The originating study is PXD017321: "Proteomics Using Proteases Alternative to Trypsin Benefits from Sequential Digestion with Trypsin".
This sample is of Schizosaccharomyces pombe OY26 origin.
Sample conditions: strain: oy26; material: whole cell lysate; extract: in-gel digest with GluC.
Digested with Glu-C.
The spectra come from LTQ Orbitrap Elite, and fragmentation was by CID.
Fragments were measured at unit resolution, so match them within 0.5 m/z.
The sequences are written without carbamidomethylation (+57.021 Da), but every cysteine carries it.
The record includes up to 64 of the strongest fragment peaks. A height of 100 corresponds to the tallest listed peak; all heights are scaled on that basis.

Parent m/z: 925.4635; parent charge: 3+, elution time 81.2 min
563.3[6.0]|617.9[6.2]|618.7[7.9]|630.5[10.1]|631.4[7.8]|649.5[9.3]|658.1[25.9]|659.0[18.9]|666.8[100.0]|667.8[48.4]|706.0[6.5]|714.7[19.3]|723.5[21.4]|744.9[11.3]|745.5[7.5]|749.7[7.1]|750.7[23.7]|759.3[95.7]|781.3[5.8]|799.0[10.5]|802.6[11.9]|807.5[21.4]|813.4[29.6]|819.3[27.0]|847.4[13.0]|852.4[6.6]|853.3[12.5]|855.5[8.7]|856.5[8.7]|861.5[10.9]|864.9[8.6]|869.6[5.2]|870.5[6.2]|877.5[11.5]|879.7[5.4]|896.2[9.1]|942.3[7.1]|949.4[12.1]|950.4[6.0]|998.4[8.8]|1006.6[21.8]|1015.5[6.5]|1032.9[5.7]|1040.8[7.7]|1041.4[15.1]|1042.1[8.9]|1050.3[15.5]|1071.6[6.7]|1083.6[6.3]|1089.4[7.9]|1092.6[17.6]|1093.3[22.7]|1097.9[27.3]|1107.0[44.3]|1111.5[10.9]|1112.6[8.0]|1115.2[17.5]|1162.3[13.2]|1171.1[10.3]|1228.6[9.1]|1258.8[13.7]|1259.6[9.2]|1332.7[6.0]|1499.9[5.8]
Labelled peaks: {"563.3": "y5", "666.8": "b10++", "723.5": "b11++", "759.3": "b12++", "807.5": "b13++ or y21+++", "819.3": "b21+++", "942.3": "b16++", "949.4": "y9", "950.4": "y9 M+1", "1006.6": "b17++", "1050.3": "b18++", "1107.0": "b19++", "1171.1": "b20++", "1228.6": "b21++", "1332.7": "b10"}
Interpretation: QVQIWRRSYDIAPPN[+0.9840]GESLKDTAE
Confidence: 0.90
Mods: deamidation on N15 | Error: +0.6 ppm | Cleavages seen: 10 of 23 | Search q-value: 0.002 | Protein match: Phosphoglycerate mutase (gpm1, P36623) | Residues: 115-138 | Measured neutral mass: 2773.369 Da | Order taken from the database: Q1-D10, P13-N15, T22-E24